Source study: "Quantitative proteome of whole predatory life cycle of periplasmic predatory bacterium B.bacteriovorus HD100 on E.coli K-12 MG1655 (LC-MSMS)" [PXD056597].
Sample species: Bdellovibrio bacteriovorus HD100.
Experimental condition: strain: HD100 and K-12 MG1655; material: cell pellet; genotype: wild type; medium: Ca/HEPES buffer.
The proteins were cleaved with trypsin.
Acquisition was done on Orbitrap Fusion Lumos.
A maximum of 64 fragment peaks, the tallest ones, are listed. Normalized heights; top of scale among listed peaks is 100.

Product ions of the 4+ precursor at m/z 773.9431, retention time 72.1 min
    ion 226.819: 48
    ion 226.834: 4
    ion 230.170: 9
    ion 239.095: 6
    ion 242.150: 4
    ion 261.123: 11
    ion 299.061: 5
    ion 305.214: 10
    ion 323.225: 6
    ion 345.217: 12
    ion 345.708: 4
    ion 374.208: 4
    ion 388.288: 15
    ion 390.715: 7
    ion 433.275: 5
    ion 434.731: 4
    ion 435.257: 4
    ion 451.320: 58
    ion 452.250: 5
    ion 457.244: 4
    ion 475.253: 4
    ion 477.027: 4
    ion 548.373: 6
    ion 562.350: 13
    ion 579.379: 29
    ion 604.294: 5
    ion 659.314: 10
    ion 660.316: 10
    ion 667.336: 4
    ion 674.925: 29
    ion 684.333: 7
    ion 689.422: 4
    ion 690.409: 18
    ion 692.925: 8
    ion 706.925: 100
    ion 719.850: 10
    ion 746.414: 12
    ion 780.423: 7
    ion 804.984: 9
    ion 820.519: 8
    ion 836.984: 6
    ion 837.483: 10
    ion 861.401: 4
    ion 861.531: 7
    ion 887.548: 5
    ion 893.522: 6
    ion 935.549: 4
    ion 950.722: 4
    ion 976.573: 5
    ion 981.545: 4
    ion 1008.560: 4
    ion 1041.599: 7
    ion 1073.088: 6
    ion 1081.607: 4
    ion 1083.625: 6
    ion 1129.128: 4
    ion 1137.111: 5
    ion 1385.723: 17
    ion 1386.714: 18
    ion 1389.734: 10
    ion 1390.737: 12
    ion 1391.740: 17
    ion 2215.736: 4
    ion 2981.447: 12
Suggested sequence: [+304.2071]-M[+15.9949]TNLSLK[+304.2071]PYLTEEQIQQK[+304.2071] (possible) / [+304.2071]-M[+15.9949]TNLSLK[+304.2071]PYITEEQIQQK[+304.2071] (possible)
Leucine and isoleucine cannot be told apart here.
Neutral mass: 3091.743 Da
Marked peaks (top candidate): 706.925 b7²⁺; 451.320 y1; 579.379 y2; 690.409 y3-NH3; 562.350 y2-NH3; 305.214 whole tag; 837.483 b9²⁺ 13C; 820.519 y4; 780.423 b4; 1073.088 b13²⁺; 836.984 b9²⁺; 893.522 b10²⁺; 1137.111 b14²⁺; 452.250 b1; 604.294 int(PYLTE); 1008.560 b12²⁺; 667.336 b3; 374.208 int(PYL); 345.708 y3-NH3²⁺; 689.422 y3-H2O; 475.253 int(PYLT)